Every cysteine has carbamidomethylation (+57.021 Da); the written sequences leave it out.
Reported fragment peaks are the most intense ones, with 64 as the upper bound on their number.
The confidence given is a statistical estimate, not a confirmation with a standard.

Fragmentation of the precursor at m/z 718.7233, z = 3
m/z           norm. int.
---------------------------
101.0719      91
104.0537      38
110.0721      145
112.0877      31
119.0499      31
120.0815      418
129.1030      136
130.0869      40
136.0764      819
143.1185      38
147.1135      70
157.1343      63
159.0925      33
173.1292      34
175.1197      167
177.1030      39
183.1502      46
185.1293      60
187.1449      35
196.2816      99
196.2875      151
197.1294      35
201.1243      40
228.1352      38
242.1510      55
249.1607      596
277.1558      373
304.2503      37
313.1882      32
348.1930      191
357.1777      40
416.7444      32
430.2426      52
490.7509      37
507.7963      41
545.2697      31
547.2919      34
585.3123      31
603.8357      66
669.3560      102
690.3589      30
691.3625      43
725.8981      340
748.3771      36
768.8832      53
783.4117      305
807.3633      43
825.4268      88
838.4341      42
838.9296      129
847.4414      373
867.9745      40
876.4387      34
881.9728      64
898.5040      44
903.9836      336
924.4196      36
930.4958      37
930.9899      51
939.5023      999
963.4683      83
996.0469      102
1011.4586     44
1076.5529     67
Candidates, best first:
- YLALQDLMLLSQYSPSRR (99%)
Modified residues: none; Formula: C96H156N26O28S; Theoretical neutral mass: 2153.1303 Da; Error: +8.2 ppm; Share of listed intensity explained: 74%; Protein's organism: Homo sapiens; Measured neutral mass: 2153.148 Da; Order not shown by the fragments: S11-R17
Assignments:
ion	m/z
imm(Q)	101.0719
imm(M)	104.0537
imm(R-NH3)	112.0877
imm(Y)	136.0764
internal-LA-CO	157.1343
internal-LS-CO	173.1292
y1	175.1197
internal-LA	185.1293
internal-LS	201.1243
internal-LQ	242.1510
a2	249.1607
b2	277.1558
internal-ALQ	313.1882
b3	348.1930
internal-LQD	357.1777
y8 2+	490.7509
y9 2+	547.2919
y5-NH3	585.3123
y10 2+	603.8357
y11 2+	669.3560
y12 2+	725.8981
y6-NH3	748.3771
y13 2+	783.4117
y14-H2O 2+	838.4341
y14-NH3 2+	838.9296
y14 2+	847.4414
y7-NH3	876.4387
y15 2+	903.9836
y16-H2O 2+	930.4958
y16-NH3 2+	930.9899
y16 2+	939.5023
y8-NH3	963.4683
y17 2+	996.0469
y9-NH3	1076.5529

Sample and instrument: The analysed material came from Homo sapiens. Sample details: strain: HEK293; material: cells; fraction: 13. Digestion was done with trypsin. Dissociation method: HCD.